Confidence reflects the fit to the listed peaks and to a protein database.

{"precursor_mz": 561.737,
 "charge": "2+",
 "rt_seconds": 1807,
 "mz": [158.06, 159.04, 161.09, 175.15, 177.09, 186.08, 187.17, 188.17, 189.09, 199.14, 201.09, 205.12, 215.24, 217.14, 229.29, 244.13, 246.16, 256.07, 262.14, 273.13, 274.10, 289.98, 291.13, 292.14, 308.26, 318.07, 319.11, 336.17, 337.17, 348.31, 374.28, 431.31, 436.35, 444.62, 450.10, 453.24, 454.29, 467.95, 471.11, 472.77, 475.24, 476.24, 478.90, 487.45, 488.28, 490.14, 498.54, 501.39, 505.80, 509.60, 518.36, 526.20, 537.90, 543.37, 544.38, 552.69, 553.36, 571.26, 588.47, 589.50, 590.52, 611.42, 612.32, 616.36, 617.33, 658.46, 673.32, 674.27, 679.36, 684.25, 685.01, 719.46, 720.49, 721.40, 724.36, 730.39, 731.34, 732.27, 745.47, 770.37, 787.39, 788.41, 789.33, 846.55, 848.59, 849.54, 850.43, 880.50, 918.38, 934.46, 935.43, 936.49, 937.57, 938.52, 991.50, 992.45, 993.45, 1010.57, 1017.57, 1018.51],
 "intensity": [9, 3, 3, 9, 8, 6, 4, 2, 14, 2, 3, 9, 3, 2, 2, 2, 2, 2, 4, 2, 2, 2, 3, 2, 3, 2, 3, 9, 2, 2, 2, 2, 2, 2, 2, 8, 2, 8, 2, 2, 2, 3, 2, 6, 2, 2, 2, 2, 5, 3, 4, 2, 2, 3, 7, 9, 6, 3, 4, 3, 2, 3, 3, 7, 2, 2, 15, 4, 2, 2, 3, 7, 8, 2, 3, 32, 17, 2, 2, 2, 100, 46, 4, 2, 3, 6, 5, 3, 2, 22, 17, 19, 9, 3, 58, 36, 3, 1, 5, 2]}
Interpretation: MGFGGGYYDR
Probability correct: 0.99
Other contenders: none
Formula: C50H67N13O15S; Intensity explained: 60%; Bonds covered: 8 of 9; Measured neutral mass: 1121.459 Da
Fragment ions: {"y1-NH3": 158.06, "a2": 161.09, "y1": 175.15, "b2": 189.09, "a3": 308.26, "b3-H2O": 318.07, "b3": 336.17, "y3": 453.24, "y3 iso1": 454.29, "parent-H2O²⁺": 552.69, "y4": 616.36, "y4 iso1": 617.33, "y5": 673.32, "y5 iso1": 674.27, "y6": 730.39, "y6 iso1": 731.34, "y7-NH3": 770.37, "y7": 787.39, "y7 iso1": 788.41, "y8": 934.46, "y9": 991.50, "y9 iso1": 992.45}

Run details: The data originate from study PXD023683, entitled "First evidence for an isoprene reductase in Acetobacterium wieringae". Conditions of this sample: organism: enrichment culture (Acetobacterium wieringae and Comamonas sp.); material: cells; medium: H2/bicarbonate minimal medium; treatment: no isoprene; time: 10 days. Proteins were subjected to digestion with trypsin. Fragmentation: HCD; instrument: Orbitrap Fusion Lumos. Fragment m/z values are accurate only to about 0.5.